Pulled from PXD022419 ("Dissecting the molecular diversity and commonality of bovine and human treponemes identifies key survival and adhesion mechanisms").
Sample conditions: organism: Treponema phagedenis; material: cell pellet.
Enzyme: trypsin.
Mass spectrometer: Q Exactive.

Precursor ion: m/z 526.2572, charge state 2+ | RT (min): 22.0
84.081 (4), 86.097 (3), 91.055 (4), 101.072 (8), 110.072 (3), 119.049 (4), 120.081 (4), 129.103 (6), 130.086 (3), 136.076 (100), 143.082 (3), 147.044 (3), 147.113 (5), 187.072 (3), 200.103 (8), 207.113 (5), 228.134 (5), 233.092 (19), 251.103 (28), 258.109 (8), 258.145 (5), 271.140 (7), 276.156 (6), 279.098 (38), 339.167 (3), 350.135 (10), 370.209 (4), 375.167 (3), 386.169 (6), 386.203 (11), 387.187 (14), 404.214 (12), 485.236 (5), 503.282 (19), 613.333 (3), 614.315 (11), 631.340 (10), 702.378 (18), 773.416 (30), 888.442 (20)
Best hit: YDAAQVQEK
Posterior probability: 99%
Explained intensity: 89%
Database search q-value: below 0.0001
Measured neutral mass: 1050.500 Da
Residues whose order the peaks leave open: none
Fragment matches:
- imm K-NH3, 84.08
- imm Q, 101.07
- y1-H2O, 129.10
- y1-NH3, 130.09
- imm Y, 136.08
- int AA, 143.08
- y1, 147.11
- int DA, 187.07
- int AQ, 200.10
- int QV, 228.13
- a2, 251.10
- int QE, 258.11
- y2-H2O, 258.15
- int AAQ, 271.14
- y2, 276.16
- b2, 279.10
- b3, 350.14
- int AAQV, 370.21
- int DAAQ, 386.17
- y3-H2O, 386.20
- y3-NH3, 387.19
- y3, 404.21
- int QVQE, 485.24
- y4, 503.28
- y5-H2O, 613.33
- y5-NH3, 614.32
- y5, 631.34
- y6, 702.38
- y7, 773.42
- y8, 888.44